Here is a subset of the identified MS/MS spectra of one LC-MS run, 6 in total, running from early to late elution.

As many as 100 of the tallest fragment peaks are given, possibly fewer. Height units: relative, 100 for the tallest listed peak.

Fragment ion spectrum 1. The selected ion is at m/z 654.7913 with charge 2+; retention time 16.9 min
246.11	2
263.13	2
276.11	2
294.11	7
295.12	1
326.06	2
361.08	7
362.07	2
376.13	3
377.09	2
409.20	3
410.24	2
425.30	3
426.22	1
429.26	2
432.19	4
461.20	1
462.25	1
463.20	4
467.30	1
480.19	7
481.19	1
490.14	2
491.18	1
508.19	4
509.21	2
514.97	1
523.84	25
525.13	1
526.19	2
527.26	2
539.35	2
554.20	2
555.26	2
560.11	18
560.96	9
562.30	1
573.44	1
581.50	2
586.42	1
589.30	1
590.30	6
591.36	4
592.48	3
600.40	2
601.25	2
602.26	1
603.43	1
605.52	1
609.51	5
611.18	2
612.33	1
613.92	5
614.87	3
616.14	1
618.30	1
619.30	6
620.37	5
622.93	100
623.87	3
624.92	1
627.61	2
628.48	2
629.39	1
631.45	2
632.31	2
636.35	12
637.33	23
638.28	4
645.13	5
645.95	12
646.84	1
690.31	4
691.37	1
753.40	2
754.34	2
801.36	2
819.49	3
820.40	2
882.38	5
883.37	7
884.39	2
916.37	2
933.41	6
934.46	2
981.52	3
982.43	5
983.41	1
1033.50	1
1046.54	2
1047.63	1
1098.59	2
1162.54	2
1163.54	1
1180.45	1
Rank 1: M[Oxidation]DLNEEEREK, 99%
Explained intensity: 18%; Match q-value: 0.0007; Protein's organism: Butyrivibrio fibrisolvens; Residues the ladder does not order: M1-D2, R8-E9
Peak annotations:
| m/z | ion |
|---|---|
| 376.13 | b3 |
| 432.19 | y3 |
| 523.84 | y8^2 |
| 619.30 | b5 |
| 645.95 | parent-H2O^2 |
| 690.31 | y5 |
| 691.37 | y5 M+1 |
| 819.49 | y6 |
| 820.40 | y6 M+1 |
| 933.41 | y7 |
| 934.46 | y7 M+1 |
| 1046.54 | y8 |
| 1047.63 | y8 M+1 |
| 1162.54 | b9 |
| 1163.54 | b9 M+1 |

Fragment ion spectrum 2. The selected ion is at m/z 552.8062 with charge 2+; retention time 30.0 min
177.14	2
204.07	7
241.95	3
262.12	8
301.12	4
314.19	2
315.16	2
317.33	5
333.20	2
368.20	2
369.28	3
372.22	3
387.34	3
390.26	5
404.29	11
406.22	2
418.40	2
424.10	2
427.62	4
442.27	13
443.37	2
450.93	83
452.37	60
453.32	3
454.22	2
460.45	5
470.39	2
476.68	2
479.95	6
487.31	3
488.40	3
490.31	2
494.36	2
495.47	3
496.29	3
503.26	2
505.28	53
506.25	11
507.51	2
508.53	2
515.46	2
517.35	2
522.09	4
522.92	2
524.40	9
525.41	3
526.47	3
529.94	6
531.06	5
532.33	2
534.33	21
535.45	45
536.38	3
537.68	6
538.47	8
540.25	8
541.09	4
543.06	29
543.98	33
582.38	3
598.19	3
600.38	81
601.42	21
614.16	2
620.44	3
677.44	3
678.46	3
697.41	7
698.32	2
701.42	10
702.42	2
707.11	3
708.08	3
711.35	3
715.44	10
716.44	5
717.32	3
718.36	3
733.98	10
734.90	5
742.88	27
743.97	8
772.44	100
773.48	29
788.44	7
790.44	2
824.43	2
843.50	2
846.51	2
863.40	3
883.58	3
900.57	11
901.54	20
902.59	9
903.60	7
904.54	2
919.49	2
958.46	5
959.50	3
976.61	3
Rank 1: GFKGDPVSIGK, 99%
Explained intensity: 56%; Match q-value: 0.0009; Protein's organism: Butyrivibrio fibrisolvens; Residues the ladder does not order: P6-V7
Peak annotations:
| m/z | ion |
|---|---|
| 177.14 | a2 |
| 315.16 | b3-H2O |
| 317.33 | y3 |
| 333.20 | b3 |
| 372.22 | b4-H2O |
| 390.26 | b4 |
| 404.29 | y4 |
| 450.93 | y9^2 |
| 487.31 | b5-H2O |
| 505.28 | b5 |
| 506.25 | b5 M+1 |
| 524.40 | y10^2 |
| 543.98 | parent-H2O^2 |
| 582.38 | y6-H2O |
| 600.38 | y6 |
| 601.42 | y6 M+1 |
| 697.41 | y7-H2O |
| 701.42 | b7 |
| 702.42 | b7 M+1 |
| 715.44 | y7 |
| 716.44 | y7 M+1 |
| 772.44 | y8 |
| 773.48 | y8 M+1 |
| 788.44 | b8 |
| 900.57 | y9 |
| 901.54 | b9 |
| 902.59 | b9 M+1 |
| 958.46 | b10 |
| 959.50 | b10 M+1 |

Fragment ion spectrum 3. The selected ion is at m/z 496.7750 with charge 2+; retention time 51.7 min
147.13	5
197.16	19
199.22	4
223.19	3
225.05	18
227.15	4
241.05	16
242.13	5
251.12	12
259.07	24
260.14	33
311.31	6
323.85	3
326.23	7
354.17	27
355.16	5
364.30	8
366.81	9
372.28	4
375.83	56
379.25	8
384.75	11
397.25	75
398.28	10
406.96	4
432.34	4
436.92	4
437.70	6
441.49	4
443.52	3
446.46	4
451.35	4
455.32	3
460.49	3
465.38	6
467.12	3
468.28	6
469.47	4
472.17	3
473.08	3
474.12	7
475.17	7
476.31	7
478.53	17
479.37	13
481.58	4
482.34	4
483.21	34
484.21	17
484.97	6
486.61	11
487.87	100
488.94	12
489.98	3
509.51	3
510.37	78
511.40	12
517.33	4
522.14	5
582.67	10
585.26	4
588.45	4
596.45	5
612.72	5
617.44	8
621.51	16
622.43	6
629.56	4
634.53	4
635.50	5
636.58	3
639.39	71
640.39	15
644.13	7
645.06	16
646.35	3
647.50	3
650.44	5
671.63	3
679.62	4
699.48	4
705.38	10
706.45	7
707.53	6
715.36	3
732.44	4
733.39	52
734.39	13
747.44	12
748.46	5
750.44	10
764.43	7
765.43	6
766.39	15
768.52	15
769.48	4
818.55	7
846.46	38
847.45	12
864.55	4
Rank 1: [Gln->pyro-Glu]-QLEELHIK, 99%
Explained intensity: 61%; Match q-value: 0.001; Protein's organism: Butyrivibrio fibrisolvens; Residues the ladder does not order: Q1-L2
Peak annotations:
| m/z | ion |
|---|---|
| 147.13 | y1 |
| 197.16 | a2 |
| 225.05 | b2 |
| 260.14 | y2 |
| 326.23 | a3 |
| 354.17 | b3 |
| 355.16 | b3 M+1 |
| 375.83 | y6-H2O^2 |
| 379.25 | y3-H2O |
| 384.75 | y6^2 |
| 397.25 | y3 |
| 398.28 | y3 M+1 |
| 483.21 | b4 |
| 487.87 | parent-H2O^2 |
| 510.37 | y4 |
| 511.40 | y4 M+1 |
| 639.39 | y5 |
| 640.39 | y5 M+1 |
| 705.38 | a6 |
| 715.36 | b6-H2O |
| 733.39 | b6 |
| 734.39 | b6 M+1 |
| 750.44 | y6-H2O |
| 768.52 | y6 |
| 769.48 | y6 M+1 |
| 846.46 | b7 |
| 847.45 | b7 M+1 |

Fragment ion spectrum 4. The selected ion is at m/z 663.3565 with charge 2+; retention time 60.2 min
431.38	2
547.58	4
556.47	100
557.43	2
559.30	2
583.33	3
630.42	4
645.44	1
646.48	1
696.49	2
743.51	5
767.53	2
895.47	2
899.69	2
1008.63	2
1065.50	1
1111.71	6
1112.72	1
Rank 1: DVPDGVLAQLGNK, 99%
Explained intensity: 94%; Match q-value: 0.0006; Protein's organism: Butyrivibrio fibrisolvens; Residues the ladder does not order: D1-V2, P3-V6, G11-K13
Peak annotations:
| m/z | ion |
|---|---|
| 431.38 | y4 |
| 547.58 | y11-H2O^2 |
| 556.47 | y11^2 |
| 559.30 | y5 |
| 583.33 | b6 |
| 630.42 | y6 |
| 696.49 | b7 |
| 743.51 | y7 |
| 767.53 | b8 |
| 1008.63 | b10 |
| 1111.71 | y11 |
| 1112.72 | y11 M+1 |

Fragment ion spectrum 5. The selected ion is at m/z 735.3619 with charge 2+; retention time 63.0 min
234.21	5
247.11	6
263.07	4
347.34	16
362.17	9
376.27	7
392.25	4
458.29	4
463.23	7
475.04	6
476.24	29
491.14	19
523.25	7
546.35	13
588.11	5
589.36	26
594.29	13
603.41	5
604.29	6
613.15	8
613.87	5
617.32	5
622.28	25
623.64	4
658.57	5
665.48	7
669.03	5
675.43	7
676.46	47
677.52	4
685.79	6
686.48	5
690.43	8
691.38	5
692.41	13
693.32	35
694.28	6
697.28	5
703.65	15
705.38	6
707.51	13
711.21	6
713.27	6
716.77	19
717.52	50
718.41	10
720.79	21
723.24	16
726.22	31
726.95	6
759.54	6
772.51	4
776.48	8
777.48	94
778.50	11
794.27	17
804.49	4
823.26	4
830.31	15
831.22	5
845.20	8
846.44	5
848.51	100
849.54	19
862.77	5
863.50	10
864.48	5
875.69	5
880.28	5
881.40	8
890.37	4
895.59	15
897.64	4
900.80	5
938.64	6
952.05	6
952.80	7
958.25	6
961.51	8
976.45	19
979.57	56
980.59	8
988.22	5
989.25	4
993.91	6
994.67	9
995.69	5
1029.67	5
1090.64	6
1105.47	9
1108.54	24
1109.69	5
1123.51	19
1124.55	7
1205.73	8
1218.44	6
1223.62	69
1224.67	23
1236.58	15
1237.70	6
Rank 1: VFDEMATSLELSK, 99%
Explained intensity: 62%; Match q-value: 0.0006; Protein's organism: Butyrivibrio fibrisolvens; Residues the ladder does not order: V1-F2, S12-K13
Peak annotations:
| m/z | ion |
|---|---|
| 234.21 | y2 |
| 247.11 | b2 |
| 347.34 | y3 |
| 362.17 | b3 |
| 458.29 | y4-H2O |
| 463.23 | a4 |
| 476.24 | y4 |
| 491.14 | b4 |
| 589.36 | y5 |
| 594.29 | a5 |
| 604.29 | b5-H2O |
| 622.28 | b5 |
| 676.46 | y6 |
| 677.52 | y6 M+1 |
| 693.32 | b6 |
| 694.28 | b6 M+1 |
| 726.22 | parent-H2O^2 |
| 759.54 | y7-H2O |
| 777.48 | y7 |
| 778.50 | y7 M+1 |
| 794.27 | b7 |
| 848.51 | y8 |
| 849.54 | y8 M+1 |
| 881.40 | b8 |
| 961.51 | y9-H2O |
| 976.45 | b9-H2O |
| 979.57 | y9 |
| 980.59 | y9 M+1 |
| 1090.64 | y10-H2O |
| 1105.47 | b10-H2O |
| 1108.54 | y10 |
| 1109.69 | y10 M+1 |
| 1123.51 | b10 |
| 1124.55 | b10 M+1 |
| 1223.62 | y11 |
| 1224.67 | y11 M+1 |
| 1236.58 | b11 |
| 1237.70 | b11 M+1 |

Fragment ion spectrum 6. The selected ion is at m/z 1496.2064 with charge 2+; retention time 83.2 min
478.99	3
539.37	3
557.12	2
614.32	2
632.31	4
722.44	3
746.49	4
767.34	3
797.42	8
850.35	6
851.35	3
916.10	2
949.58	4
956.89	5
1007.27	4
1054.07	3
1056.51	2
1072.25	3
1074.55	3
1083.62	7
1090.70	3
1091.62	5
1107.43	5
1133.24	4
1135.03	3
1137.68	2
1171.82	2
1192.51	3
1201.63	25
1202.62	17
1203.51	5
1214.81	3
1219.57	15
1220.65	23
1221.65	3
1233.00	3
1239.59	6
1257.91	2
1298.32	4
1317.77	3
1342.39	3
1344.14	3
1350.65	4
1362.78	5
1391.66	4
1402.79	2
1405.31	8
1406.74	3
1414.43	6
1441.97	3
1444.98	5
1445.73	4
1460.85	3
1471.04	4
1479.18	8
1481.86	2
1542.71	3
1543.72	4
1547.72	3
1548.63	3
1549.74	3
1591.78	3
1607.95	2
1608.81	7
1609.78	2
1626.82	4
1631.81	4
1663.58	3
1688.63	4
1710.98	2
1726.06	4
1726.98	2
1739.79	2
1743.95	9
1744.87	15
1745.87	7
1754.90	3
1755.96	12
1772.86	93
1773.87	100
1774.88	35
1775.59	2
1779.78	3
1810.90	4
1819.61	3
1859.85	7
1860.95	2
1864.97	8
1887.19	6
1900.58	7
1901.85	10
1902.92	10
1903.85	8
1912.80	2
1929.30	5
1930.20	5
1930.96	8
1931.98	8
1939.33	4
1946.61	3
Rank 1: M[Oxidation]EELILDETEPQDALDALVEEINAQF, 90%
Explained intensity: 46%; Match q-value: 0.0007; Protein's organism: Butyrivibrio fibrisolvens; Residues the ladder does not order: M1-I5, L6-T9, P11-Q12, D13-L15, D16-L18, E20-F26
Peak annotations:
| m/z | ion |
|---|---|
| 614.32 | b5-H2O |
| 632.31 | b5 |
| 850.35 | y7 |
| 851.35 | y7 M+1 |
| 949.58 | y8 |
| 1090.70 | b9 |
| 1201.63 | b10-H2O |
| 1202.62 | b10-H2O M+1 |
| 1219.57 | b10 |
| 1542.71 | b13-NH3 |
| 1547.72 | y14 |
| 1548.63 | y14 M+1 |
| 1743.95 | b15 |
| 1754.90 | y16-H2O |
| 1755.96 | y16-NH3 |
| 1772.86 | y16 |
| 1773.87 | y16 M+1 |
| 1901.85 | y17 |
| 1902.92 | y17 M+1 |
| 1912.80 | b17-NH3 |

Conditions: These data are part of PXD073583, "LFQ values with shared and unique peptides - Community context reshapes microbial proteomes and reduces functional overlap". Recorded for this sample: medium: YCFA medium. Proteolysis: trypsin. Fragmented by CID. Expect fragment mass errors of up to 0.5 m/z.